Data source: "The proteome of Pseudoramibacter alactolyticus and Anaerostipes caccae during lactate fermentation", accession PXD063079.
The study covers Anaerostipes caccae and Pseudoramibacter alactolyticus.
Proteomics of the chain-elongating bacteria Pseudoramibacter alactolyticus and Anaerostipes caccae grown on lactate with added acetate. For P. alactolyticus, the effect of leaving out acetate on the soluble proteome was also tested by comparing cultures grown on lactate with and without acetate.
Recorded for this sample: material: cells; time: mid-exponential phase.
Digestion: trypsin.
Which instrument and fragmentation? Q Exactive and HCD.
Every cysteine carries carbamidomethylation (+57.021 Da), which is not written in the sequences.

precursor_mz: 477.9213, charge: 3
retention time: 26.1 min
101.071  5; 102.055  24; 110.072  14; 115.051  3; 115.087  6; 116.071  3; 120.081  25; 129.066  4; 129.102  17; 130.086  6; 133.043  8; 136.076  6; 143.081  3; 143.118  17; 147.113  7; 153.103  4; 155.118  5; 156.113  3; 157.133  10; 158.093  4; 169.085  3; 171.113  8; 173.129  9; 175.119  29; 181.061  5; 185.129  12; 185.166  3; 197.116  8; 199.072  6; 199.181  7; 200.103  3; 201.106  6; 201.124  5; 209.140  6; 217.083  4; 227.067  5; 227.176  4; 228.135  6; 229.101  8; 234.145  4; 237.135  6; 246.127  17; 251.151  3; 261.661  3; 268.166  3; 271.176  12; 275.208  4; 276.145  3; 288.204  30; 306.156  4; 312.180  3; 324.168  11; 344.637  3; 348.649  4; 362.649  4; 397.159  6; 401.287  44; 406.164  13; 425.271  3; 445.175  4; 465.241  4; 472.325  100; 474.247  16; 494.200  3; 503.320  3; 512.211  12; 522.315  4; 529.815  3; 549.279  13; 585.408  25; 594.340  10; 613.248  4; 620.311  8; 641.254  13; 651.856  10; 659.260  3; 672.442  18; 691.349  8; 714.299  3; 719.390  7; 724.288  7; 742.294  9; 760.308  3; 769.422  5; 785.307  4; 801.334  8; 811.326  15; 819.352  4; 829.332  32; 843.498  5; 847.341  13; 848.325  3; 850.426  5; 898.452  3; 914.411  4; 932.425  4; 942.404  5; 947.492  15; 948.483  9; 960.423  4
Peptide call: EDERETSLALIR - very high, 99%
Elemental formula: C59H102N18O23 | Matched intensity: 51% | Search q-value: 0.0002 | From protein: GHMP kinase, N-terminal domain protein (ANACAC_01002, B0MBI1) | Protein positions: 118-129 | Species: Anaerostipes caccae | Precursor neutral mass: 1430.742 Da
Peak assignments: y1+ (175.119) | y2+ (288.204) | y3+ (401.287) | y4+ (472.325) | y5+ (585.408) | y6+ (672.442) | y9++ (529.815) | y10++ (594.340) | y11++ (651.856) | b5+ (659.260) | b6+ (760.308) | b7+ (847.341) | b8+ (960.423) | y1-NH3+ (158.093) | y2-NH3+ (271.176) | b2-H2O+ (227.067) | b4-H2O+ (512.211) | b5-H2O+ (641.254) | b6-H2O+ (742.294) | b7-H2O+ (829.332) | b8-H2O+ (942.404) | b11-H2O++ (620.311) | a1+ (102.055) | a2+ (217.083) | a7+ (819.352) | internal-LA-CO (157.133) | internal-SL-CO (173.129) | internal-LA (185.129) | internal-LI-CO (199.181) | internal-SL (201.124) | internal-LI (227.176)